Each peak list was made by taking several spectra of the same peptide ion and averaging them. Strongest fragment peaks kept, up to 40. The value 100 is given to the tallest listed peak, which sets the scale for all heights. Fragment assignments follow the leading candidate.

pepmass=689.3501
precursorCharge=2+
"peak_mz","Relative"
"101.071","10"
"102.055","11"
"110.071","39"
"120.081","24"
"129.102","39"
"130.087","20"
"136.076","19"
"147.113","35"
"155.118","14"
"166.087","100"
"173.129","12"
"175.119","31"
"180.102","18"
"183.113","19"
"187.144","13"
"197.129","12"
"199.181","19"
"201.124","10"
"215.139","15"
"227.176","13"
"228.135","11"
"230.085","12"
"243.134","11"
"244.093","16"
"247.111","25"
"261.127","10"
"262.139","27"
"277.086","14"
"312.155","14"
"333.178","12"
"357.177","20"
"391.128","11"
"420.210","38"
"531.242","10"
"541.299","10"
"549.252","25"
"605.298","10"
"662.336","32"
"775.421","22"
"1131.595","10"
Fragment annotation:
immonium E	102.055
y1-H2O	129.102
y1-NH3	130.087
y1	147.113
b2-CH4SO	183.113
b2	247.111
y2	262.139
b3-CH4SO	312.155
y3	333.178
int. ENL	357.177
int. M[Oxidation]EN	391.128
y4	420.210
y5-H2O	531.242
y5	549.252
y6	662.336
y7	775.421
y10	1131.595
Peptide matches: {"VM[Oxidation]ENLLLESADK": "99%"}
PTMs: oxidation on M2; Elemental formula: C58H100N14O22S; Share of listed intensity explained: 46%; Cleavages seen: 8 of 11; Source protein: Zinc chaperone YjiA (yjiA, P24203); Location: 243-254; Protein's organism: Escherichia coli

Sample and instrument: Organism of origin: Escherichia coli. The technique used to fragment the peptides was HCD.